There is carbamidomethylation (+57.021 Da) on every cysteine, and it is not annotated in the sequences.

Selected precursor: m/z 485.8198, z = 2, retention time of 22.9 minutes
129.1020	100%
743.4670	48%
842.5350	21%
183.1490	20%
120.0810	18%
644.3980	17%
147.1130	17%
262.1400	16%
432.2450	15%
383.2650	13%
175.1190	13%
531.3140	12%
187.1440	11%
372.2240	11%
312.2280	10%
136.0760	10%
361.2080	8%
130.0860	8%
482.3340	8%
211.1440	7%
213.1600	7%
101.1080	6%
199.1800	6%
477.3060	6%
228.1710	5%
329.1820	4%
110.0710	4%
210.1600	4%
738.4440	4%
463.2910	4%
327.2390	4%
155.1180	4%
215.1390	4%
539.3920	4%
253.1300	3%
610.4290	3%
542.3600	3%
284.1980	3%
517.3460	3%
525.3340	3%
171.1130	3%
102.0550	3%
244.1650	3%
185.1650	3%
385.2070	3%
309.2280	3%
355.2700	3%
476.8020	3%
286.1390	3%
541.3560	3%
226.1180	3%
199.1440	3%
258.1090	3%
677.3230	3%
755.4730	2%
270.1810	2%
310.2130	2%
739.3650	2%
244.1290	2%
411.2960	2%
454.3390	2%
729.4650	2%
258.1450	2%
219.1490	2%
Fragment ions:
imm K	101.1080
y1-H2O	129.1020
y1-NH3	130.0860
y1	147.1130
a2	185.1650
b2	213.1600
y2-H2O	244.1290
y2	262.1400
b3	312.2280
y3	361.2080
a5	454.3390
precursor-NH3²⁺	477.3060
b5	482.3340
b6	610.4290
Top candidate: IVVGIKVDK (medium) / VIRLKVDK (very low)
More than one peptide fits the precursor and some of the fragments.

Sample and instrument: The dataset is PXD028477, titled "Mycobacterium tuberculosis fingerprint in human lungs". The study's record names Homo sapiens and Mycobacterium tuberculosis H37Rv. Conditions of this sample: material: exhaled breath condensate; extract: total protein, trypsin digest. Proteins were digested with trypsin. Instrument = Q Exactive HF-X.